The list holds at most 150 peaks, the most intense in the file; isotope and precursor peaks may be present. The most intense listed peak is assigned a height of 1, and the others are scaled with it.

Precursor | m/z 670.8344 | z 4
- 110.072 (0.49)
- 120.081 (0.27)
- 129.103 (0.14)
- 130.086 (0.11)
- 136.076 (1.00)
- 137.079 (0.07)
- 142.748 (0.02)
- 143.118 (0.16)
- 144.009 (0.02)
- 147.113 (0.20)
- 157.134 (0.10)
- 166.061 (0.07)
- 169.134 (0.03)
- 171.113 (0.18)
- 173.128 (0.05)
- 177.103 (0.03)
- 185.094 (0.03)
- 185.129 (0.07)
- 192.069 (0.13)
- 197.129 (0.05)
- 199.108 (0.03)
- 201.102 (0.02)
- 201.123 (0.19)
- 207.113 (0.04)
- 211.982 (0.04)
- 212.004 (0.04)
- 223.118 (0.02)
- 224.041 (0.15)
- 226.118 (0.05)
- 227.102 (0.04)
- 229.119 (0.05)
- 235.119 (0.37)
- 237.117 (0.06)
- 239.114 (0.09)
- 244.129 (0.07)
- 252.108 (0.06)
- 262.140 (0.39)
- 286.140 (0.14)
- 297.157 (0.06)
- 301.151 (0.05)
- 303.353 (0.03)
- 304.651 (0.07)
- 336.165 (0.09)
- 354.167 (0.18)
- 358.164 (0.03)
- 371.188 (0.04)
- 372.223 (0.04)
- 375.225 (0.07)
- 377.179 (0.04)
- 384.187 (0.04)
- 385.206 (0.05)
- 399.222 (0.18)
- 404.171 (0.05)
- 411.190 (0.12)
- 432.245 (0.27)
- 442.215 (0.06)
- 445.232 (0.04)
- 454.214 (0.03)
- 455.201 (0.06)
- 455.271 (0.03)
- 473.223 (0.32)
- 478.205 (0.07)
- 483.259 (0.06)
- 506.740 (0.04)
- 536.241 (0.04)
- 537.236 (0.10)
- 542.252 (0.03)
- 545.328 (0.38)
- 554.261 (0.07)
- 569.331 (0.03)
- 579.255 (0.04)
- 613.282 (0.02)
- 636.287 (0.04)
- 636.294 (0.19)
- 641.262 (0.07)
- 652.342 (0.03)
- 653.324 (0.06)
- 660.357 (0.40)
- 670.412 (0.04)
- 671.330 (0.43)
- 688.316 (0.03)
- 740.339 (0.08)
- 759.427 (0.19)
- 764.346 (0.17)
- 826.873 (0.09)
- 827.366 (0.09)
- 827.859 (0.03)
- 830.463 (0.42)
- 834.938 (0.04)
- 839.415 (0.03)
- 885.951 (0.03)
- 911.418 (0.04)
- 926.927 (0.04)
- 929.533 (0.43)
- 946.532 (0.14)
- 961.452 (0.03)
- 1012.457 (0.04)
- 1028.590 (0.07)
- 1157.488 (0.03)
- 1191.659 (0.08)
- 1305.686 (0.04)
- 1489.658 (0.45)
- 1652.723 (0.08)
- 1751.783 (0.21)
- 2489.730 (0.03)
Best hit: PHTHYAGFTPEHNYVVAVDLGIDK
Match probability: 99%
Mods: none
Protein match: 6-phosphogluconolactonase (pgl, O34499)
Residues: 146-169
Observed mass: 2679.308 Da
Residues the ladder does not order: P1-H2, P10-H12
Peak labels:
imm H: 110.072
imm F: 120.081
y1-18: 129.103
y1-17: 130.086
imm Y: 136.076
imm Y isotope: 137.079
int(VA-28): 143.118
y1: 147.113
int(VA): 171.113
int(TP): 199.108
int(DL-28): 201.123
int(PE): 227.102
int(DL): 229.119
b2: 235.119
b4^2+: 237.117
int(HT): 239.114
y2-18: 244.129
int(HN): 252.108
y2: 262.140
int(AVD): 286.140
b3: 336.165
b6^2+: 354.167
y3: 375.225
int(VAVD): 385.206
int(AVDL): 399.222
y4: 432.245
a4: 445.232
b4: 473.223
int(PEHN): 478.205
b9^2+: 506.740
y5: 545.328
b5: 636.287
y6: 660.357
b12^2+: 688.316
int(PEHNYV): 740.339
y7: 759.427
b7: 764.346
b14^2+: 826.873
y8: 830.463
y15^2+: 834.938
b8: 911.418
y9: 929.533
b17^2+: 961.452
b9: 1012.457
y10: 1028.590
y11: 1191.659
y12: 1305.686
b13: 1489.658
b14: 1652.723
b15: 1751.783

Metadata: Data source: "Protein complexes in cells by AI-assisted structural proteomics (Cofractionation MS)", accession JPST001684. The sample under study is from Bacillus subtilis subsp. subtilis str. 168. Sample details: strain: 168. Enzymatic digestion was performed using trypsin. Run on Q Exactive.